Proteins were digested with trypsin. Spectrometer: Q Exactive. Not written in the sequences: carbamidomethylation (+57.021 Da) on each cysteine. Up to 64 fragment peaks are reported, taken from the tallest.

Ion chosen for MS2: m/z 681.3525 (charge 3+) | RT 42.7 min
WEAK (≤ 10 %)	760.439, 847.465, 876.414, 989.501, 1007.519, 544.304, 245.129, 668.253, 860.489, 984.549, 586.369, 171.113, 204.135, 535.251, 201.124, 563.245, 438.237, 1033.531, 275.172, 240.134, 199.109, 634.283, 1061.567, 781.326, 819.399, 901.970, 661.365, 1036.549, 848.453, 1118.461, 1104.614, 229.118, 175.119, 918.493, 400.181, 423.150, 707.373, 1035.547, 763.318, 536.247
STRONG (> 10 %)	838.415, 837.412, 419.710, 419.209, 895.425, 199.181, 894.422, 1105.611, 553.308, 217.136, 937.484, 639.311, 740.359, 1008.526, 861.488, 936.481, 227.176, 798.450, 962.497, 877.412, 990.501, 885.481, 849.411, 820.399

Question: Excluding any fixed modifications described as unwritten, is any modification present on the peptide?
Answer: Nope.

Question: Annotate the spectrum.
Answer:
ion	m/z
y2	204.135
y3	275.172
y4	438.237
y6	639.311
y7	740.359
y8	837.412
y8^2+	419.209
y9	936.481
y10	1035.547
b2	227.176
b9	894.422
y5-NH3	535.251
y8-H2O	819.399
y17-NH3^2+	849.411
b9-H2O	876.414
b10-H2O	989.501
a2	199.181
internal-PTSN	400.181
internal-SGYD	423.150
internal-PTSNY	563.245
internal-PTSNYA	634.283
y8^2+ M+1	419.710
y8 M+1	838.415
b9 M+1	895.425
y10 M+1	1036.549

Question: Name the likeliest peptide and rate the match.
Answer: LLTGSSGYDIVVPTSNYAGK (almost certain)

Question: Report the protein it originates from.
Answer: Putrescine-binding periplasmic protein (VL15_32510, A0A0J5WEB8, Burkholderia cepacia), residues 69 to 88 (other genes whose proteins hold it: 13).

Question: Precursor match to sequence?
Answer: Theoretical m/z = 681.3529, thus error = -0.5 ppm.

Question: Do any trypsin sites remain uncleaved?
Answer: None were missed.